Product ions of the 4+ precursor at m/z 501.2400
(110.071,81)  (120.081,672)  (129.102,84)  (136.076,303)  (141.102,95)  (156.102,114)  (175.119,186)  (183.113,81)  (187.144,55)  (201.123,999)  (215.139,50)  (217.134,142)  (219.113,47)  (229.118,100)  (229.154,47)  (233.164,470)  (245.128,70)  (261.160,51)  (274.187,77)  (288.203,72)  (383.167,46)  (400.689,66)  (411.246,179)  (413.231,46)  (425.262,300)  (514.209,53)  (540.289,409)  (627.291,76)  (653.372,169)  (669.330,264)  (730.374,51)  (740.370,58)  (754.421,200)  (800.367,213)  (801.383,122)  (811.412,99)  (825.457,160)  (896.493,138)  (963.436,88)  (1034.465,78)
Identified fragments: 110.071 -> immonium H; 136.076 -> immonium Y; 175.119 -> y1; 201.123 -> a2; 229.118 -> b2; 288.203 -> y2; 383.167 -> internal STGH; 400.689 -> y6^2+; 425.262 -> y3; 540.289 -> y4; 669.330 -> y5; 800.367 -> y6; 963.436 -> y7; 1034.465 -> y8
Shortlist:
  DISTGHMILAYMEDHLR (confidence 99%)
Precursor error: -6.9 ppm; Matched intensity: 48%; Backbone bonds with an ion: 9 of 16; Protein: Receptor-type tyrosine-protein phosphatase-like N (PTPRN, Q16849); Precursor neutral mass: 2000.931 Da; Residues the ladder does not order: D1-I2, S3-L9

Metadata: The sample under study is from Homo sapiens. Peptides were fragmented with HCD.